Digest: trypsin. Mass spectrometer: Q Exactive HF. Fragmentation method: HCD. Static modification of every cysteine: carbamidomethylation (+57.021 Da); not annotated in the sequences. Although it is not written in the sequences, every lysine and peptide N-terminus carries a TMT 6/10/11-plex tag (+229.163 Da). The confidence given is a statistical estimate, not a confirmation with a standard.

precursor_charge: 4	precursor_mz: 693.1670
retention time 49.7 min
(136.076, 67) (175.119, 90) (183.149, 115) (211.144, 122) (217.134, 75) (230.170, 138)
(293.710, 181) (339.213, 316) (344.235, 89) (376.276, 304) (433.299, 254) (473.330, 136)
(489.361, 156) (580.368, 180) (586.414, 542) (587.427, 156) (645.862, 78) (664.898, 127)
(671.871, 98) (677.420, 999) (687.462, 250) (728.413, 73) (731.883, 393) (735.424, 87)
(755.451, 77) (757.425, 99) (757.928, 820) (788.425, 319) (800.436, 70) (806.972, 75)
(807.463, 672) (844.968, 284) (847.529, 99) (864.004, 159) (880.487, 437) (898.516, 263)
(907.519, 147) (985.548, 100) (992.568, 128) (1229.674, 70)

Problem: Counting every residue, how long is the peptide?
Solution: The peptide has 19 residues.

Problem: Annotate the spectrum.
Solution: y1 = 376.276; y2 = 489.361; y3 = 586.414; y3 2+ = 293.710; y4 = 687.462; y4 2+ = 344.235; b7 2+ = 645.862; b9 2+ = 731.883; b10 2+ = 788.425; b11 2+ = 844.968; b12 2+ = 880.487; b14 2+ = 985.548; intact tag = 230.170

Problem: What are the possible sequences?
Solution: DFTKPQDGDIIAPLITPLK (confident, 99%)

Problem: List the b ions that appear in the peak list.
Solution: b7, b9, b10, b11, b12 and b14.

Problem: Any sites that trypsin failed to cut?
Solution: Missed sites: 0.

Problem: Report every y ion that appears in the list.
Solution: y1, y2, y3 and y4.